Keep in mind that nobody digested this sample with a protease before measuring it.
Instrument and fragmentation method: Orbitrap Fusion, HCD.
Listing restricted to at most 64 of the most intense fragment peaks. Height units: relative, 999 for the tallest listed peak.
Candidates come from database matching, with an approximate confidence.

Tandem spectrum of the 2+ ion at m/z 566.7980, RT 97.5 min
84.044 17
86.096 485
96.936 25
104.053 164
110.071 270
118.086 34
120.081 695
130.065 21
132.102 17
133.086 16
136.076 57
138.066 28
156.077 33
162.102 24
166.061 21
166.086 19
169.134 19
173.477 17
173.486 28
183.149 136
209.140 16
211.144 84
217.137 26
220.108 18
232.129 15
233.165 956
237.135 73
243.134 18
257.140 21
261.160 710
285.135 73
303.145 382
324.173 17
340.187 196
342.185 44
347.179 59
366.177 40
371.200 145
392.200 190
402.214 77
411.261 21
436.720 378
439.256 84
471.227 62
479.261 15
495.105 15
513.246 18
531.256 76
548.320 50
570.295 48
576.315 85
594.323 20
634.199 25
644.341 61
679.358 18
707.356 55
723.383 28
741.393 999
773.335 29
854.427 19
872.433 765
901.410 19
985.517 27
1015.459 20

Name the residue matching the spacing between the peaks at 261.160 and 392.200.
Taking the difference yields 131.040, in agreement with methionine (M), residue mass 131.040.

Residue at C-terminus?
Residue: phenylalanine (F).

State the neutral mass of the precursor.
1131.581 Da, calculated as (m/z − 1.00728) × 2.

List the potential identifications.
FIMPIEVHF - 99%

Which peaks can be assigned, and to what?
ion	m/z
y1	166.086
y2	303.145
y3	402.214
y4	531.256
y5	644.341
y6	741.393
y6 2+	371.200
y7	872.433
y7 2+	436.720
y8	985.517
b2	261.160
b3	392.200
y2-H2O	285.135
y4-H2O	513.246
y6-H2O	723.383
y7-H2O	854.427
a2	233.165
internal-PI-CO	183.149
internal-VH-CO	209.140
internal-PI	211.144
internal-VH	237.135
internal-IE	243.134
internal-PIE	340.187
internal-IMP	342.185
internal-EVH	366.177
internal-PIEV	439.256
internal-MPIE	471.227
internal-IEVH	479.261
internal-PIEVH	576.315
immonium E-H2O	84.044
immonium L/I	86.096
immonium M	104.053
immonium H	110.071
immonium F	120.081

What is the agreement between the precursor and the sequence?
Error in ppm: +2.4 (calculated m/z 566.7966).

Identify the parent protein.
Protein ENL (MLLT1, Q03111), residues 81 to 89.